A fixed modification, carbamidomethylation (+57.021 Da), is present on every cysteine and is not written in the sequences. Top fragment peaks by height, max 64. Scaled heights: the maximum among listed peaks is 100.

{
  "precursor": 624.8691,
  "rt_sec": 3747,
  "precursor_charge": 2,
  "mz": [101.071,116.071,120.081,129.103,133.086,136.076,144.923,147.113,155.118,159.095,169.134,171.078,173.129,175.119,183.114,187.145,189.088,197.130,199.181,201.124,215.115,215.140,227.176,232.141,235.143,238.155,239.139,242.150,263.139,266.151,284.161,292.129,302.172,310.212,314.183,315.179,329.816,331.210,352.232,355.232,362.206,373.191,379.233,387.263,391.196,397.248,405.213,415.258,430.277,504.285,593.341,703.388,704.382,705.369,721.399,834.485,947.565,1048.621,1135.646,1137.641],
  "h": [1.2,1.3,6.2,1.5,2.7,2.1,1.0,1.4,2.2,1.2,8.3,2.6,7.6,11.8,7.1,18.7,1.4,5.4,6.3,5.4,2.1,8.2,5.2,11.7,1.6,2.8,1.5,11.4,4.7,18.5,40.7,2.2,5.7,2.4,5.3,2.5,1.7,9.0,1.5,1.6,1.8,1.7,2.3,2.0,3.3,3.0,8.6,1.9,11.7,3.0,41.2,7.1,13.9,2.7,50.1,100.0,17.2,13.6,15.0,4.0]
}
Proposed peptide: ISTILQYVVGR
Confidence: 0.99
Molecular formula: C57H97N15O16
Calculated mass: 1247.7238 Da
Error: -0.1 ppm
Intensity explained: 86%
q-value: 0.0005
Species: Mus musculus
Observed mass: 1247.724 Da
Termini: one end was not made by the enzyme
Fragment matches: 175.119 is y1 | 232.141 is y2 | 331.210 is y3 | 430.277 is y4 | 593.341 is y5 | 721.399 is y6 | 834.485 is y7 | 947.565 is y8 | 1048.621 is y9 | 1135.646 is y10 | 201.124 is b2 | 302.172 is b3 | 415.258 is b4 | 215.115 is y2-NH3 | 314.183 is y3-NH3 | 704.382 is y6-NH3 | 183.114 is b2-H2O | 284.161 is b3-H2O | 397.248 is b4-H2O | 173.129 is a2 | 387.263 is a4 | 171.078 is int ST-H2O | 187.145 is int TI-CO | 189.088 is int ST | 197.130 is int TI-H2O | 199.181 is int IL-CO | 215.140 is int TI | 227.176 is int IL | 235.143 is int YV-CO | 242.150 is int LQ | 263.139 is int YV | 292.129 is int QY | 355.232 is int ILQ | 362.206 is int YVV | 391.196 is int QYV | 405.213 is int LQY | 504.285 is int LQYV | 101.071 is imm Q | 136.076 is imm Y

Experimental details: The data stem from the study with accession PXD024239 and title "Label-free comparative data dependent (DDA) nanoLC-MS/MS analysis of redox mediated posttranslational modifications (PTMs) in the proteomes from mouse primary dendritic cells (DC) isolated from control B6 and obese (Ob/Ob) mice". The sample analysed here came from Mus musculus. Digestion protease: trypsin. Source instrument: Q Exactive HF.